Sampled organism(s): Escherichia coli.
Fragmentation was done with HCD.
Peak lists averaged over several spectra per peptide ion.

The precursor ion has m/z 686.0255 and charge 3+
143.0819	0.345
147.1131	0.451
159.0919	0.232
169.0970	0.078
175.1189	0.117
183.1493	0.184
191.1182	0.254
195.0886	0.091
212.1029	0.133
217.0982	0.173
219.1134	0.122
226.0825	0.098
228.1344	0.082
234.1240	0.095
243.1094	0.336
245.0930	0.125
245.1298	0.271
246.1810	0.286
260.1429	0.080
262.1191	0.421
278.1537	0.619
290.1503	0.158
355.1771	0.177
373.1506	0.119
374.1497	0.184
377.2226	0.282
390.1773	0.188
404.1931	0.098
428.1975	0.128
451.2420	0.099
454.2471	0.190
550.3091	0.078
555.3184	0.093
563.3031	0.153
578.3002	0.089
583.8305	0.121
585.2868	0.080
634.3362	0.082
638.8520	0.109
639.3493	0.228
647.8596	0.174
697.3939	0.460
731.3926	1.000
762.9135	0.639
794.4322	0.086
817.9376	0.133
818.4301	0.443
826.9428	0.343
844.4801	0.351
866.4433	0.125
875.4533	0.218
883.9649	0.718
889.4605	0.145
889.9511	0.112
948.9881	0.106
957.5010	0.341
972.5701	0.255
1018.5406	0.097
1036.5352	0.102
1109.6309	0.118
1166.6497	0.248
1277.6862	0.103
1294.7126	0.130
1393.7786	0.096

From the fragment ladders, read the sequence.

Precursor: m/z 686.0255; charge: 3+; neutral mass: 2055.055 Da.

From the C-terminus, the y series, with water plus one proton (19.018) as its origin:
y1 147.1131: +128.0953 = K
y2 278.1537: +131.0406 = M
y3 377.2226: +99.0689 = V
y4 563.3031: +186.0805 = W
y5 634.3362: +71.0331 = A
y6 731.3926: +97.0564 = P
y7 844.4801: +113.0875 = L/I
y8 972.5701: +128.0900 = K
y9 1109.6309: +137.0608 = H
y10 1166.6497: +57.0188 = G
y11 1294.7126: +128.0629 = Q
y12 1393.7786: +99.0660 = V
Final y -> MH+: 662.28 = an unread stretch

b fragments, read from the N-terminus, starting with one proton (1.007):
b2 143.0819: +142.0746 = perhaps A + A
b3 290.1503: +147.0684 = F
b4 404.1931: +114.0428 = N

Across the two ladders, b 404.1931 to the complement of y 1393.7786: 259.10 = possibly C + R, or M + Q

Partial sequence: {142.0746}FN{259.10}VQGHKLPAWVMK. L is written for L/I.

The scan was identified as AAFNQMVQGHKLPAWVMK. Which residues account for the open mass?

142.0746 = AA (calculated 142.074)
259.10 = QM (calculated 259.099)
The whole peptide comes to 2055.055 Da, against 2055.055 measured.

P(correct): 0.99
Fragment matches: 143.0819 [b2], 147.1131 [y1], 159.0919 [W immonium], 169.0970 [int(PA)], 191.1182 [int(AF-CO)], 195.0886 [int(GH)], 219.1134 [int(AF)], 228.1344 [int(VQ)], 234.1240 [int(FN-CO)], 243.1094 [int(NQ)], 260.1429 [y2-H2O], 262.1191 [int(FN)], 278.1537 [y2], 290.1503 [b3], 355.1771 [int(PAW)], 374.1497 [int(NQM)], 377.2226 [y3], 390.1773 [int(FNQ)], 404.1931 [b4], 451.2420 [int(QGHK)], 454.2471 [int(PAWV)], 555.3184 [y9²⁺], 563.3031 [y4], 583.8305 [y10²⁺], 585.2868 [int(PAWVM)], 634.3362 [y5], 639.3493 [y11-NH3²⁺], 647.8596 [y11²⁺], 697.3939 [y12²⁺], 731.3926 [y6], 762.9135 [y13²⁺], 818.4301 [y14-NH3²⁺], 826.9428 [y14²⁺], 844.4801 [y7], 875.4533 [y15-NH3²⁺], 883.9649 [y15²⁺], 948.9881 [y16-NH3²⁺], 957.5010 [y16²⁺], 972.5701 [y8], 1109.6309 [y9], 1166.6497 [y10], 1277.6862 [y11-NH3], 1294.7126 [y11], 1393.7786 [y12]